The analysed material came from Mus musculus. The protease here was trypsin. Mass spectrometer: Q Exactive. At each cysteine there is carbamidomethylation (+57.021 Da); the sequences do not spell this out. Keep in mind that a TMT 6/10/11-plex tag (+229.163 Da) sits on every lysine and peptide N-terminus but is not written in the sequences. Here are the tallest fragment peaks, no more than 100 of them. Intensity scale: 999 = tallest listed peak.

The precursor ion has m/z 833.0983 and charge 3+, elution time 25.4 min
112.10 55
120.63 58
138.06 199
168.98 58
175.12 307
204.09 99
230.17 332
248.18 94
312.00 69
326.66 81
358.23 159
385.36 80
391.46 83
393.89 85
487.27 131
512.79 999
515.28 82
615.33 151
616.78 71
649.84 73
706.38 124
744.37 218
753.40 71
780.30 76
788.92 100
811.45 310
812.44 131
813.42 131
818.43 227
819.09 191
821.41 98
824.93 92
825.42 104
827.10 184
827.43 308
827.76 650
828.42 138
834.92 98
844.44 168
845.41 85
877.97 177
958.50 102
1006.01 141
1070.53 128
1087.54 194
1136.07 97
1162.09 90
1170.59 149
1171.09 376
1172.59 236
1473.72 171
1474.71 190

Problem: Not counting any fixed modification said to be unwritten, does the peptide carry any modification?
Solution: No reportable modification.

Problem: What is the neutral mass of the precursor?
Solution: 2496.273 Da, where the mass equals 3 times (m/z − 1.00728).

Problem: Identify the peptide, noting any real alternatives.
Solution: QEGAETLELSADGRPVTTHTR
Certainty: 0.99
Other candidates: n/a

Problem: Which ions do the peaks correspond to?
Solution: y1 175.12; cleaved tag 230.17; b1 358.23; b2 487.27; y9^2 512.79; b4 615.33; b5 744.37; y7 811.45; y15-17^2 818.43; parent-18^3 827.10; parent-17^3 827.43; parent-17^3 iso1 827.76; b14-18^2 834.92; b6 845.41; b7 958.50; y19^2 1006.01; y20^2 1070.53; b8 1087.54; b20^2 1162.09; b12 1473.72